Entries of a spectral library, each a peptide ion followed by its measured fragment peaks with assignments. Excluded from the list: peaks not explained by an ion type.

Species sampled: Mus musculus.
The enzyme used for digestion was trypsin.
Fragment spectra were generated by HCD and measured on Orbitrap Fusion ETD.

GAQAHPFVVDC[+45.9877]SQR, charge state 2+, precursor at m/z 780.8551
175.118 = 6% <y1>
235.119 = 2% <internal HP>
257.124 = 9% <b3>
328.162 = 7% <b4>
344.198 = 2% <internal PFV>
437.227 = 29% <a5>
465.222 = 18% <b5>
539.209 = 15% <y4>
548.752 = 3% <y9++>
608.279 = 8% <y10-H2O++>
617.286 = 3% <y10++>
654.235 = 4% <y5>
753.308 = 5% <y6>
808.419 = 2% <b8>
852.380 = 6% <y7>
907.487 = 2% <b9>
999.451 = 7% <y8>
1022.518 = 3% <b10>
1078.492 = 2% <y9-H2O>
1079.476 = 3% <y9-NH3>
1096.504 = 100% <y9>
1233.567 = 8% <y10>
1304.611 = 4% <y11>
Probability correct: 99%